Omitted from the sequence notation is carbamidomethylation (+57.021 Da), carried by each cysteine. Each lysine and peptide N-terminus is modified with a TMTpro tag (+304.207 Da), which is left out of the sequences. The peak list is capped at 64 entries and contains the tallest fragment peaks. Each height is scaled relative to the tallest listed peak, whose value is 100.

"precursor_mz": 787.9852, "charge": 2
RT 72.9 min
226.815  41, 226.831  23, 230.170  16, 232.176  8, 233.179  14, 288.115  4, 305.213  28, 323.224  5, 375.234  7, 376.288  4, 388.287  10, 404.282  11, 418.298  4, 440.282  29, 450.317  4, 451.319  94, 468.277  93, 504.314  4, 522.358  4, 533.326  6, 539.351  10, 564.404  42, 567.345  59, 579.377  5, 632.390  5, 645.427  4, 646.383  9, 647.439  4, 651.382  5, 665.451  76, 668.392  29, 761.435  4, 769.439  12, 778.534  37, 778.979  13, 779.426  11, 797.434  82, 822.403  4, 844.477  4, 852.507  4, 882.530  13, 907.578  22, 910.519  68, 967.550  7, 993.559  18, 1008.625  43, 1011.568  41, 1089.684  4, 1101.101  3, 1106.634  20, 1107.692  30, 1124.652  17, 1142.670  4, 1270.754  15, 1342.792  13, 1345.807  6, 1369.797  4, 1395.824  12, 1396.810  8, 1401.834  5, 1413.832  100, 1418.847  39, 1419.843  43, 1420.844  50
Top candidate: YVTEITLK
Estimated confidence: 99%
Formula: C61[13C]14H125N11[15N]4O20 | Precursor mass error: -1.1 ppm | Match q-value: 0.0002 | Source protein: Chaperone protein DnaJ (dnaJ, Q6MNG0) | Organism: Bdellovibrio bacteriovorus | Order not fixed by the main ion series: none
Assigned peaks:
305.21  cleaved tag
440.28  a1
451.32  y1
468.28  b1
539.35  a2
564.40  y2
567.35  b2
647.44  y3-18
665.45  y3
668.39  b3
769.44  a4
778.53  y4
778.98  parent-18^2+
779.43  b4-18
797.43  b4
882.53  a5
907.58  y5
910.52  b5
993.56  b6-18
1008.63  y6
1011.57  b6
1089.68  y7-18
1106.63  b7-18
1107.69  y7
1124.65  b7

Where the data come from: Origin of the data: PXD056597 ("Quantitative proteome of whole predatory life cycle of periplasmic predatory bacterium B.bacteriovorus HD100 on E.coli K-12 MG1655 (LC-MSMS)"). Organism: Bdellovibrio bacteriovorus HD100. The sample: strain: HD100 and K-12 MG1655; material: cell pellet; genotype: wild type; medium: Ca/HEPES buffer. Proteolytic enzyme: trypsin. What were the spectra measured on? Orbitrap Fusion Lumos.